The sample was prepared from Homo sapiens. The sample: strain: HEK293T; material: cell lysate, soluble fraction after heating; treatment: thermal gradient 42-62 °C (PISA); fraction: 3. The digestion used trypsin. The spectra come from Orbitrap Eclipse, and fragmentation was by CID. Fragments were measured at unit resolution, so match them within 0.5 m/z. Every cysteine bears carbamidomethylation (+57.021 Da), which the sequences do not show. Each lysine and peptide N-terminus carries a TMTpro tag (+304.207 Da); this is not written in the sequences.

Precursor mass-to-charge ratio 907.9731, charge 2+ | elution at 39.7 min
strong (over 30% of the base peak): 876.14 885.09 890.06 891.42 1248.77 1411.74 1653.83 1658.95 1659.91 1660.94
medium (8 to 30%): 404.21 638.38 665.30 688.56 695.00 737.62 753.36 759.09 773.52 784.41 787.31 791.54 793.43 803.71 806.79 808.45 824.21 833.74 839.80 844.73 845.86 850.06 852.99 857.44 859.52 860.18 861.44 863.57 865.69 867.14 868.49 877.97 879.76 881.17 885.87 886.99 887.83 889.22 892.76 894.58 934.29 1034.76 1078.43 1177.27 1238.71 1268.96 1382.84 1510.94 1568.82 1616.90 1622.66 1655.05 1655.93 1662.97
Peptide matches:
* VYAVATSTNTPCAR (90%)
Calculated mass: 1813.9317 Da
Precursor error: -0.0 ppm
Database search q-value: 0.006
Protein: Cleavage and polyadenylation specificity factor subunit 1 (CPSF1, Q10570)
Position in protein: 1033-1046
Measured neutral mass: 1813.932 Da
Assignments: {"y13": 1411.74, "y12": 1248.77, "b6-H2O": 891.42, "y10": 1078.43, "b5": 808.45, "b4": 737.62, "b3": 638.38, "b1": 404.21}